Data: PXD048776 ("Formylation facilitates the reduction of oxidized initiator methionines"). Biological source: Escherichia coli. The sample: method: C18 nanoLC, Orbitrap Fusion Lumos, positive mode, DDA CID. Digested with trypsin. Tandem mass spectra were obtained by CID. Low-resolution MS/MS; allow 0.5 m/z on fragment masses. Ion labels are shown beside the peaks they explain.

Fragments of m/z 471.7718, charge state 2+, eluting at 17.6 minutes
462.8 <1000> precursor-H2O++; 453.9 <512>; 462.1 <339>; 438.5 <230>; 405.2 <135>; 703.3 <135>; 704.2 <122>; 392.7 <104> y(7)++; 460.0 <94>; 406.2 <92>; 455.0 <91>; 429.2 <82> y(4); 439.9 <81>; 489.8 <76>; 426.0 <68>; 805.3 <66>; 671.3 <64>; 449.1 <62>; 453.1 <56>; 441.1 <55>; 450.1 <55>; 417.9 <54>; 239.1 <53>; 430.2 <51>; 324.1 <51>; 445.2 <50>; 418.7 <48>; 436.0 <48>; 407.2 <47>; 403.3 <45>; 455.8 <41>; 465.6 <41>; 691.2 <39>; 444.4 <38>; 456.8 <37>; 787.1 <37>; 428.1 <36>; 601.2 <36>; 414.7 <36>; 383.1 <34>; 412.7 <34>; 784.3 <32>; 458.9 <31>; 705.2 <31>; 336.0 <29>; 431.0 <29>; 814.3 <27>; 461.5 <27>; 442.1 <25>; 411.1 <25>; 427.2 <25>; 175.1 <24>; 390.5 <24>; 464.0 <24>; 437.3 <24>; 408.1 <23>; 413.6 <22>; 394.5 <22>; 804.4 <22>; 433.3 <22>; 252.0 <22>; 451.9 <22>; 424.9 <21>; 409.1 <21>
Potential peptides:
1. SALNQPGKK [30%]
Neutral mass: 941.529 Da